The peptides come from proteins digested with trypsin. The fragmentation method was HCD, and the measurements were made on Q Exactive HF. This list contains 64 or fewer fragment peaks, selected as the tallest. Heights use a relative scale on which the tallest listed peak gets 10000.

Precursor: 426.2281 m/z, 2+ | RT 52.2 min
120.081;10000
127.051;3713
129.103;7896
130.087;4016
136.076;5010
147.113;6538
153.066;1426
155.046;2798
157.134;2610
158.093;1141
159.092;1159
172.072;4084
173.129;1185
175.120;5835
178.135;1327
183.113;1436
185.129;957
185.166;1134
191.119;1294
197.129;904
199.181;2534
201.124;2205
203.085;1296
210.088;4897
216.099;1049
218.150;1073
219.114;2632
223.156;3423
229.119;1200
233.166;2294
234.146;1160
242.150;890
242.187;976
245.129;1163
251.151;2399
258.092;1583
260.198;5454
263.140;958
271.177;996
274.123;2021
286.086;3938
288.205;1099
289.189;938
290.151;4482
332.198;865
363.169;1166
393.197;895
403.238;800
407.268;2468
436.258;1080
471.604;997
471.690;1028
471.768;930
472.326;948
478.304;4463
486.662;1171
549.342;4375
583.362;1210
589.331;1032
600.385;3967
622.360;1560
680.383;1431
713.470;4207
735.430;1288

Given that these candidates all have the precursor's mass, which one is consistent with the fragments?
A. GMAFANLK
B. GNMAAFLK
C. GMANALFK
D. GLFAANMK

Best fit: B

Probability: 99%
Interpreted peaks: immonium F (120.081) | y1-H2O (129.103) | y1-NH3 (130.087) | y1 (147.113) | b2-NH3 (155.046) | b2 (172.072) | y2-H2O (242.187) | y2 (260.198) | internal MAA (274.123) | b3-NH3 (286.086) | internal AAF (290.151) | internal AFL (332.198) | internal AAFL (403.238) | y3 (407.268) | y4 (478.304) | y5 (549.342) | y6 (680.383)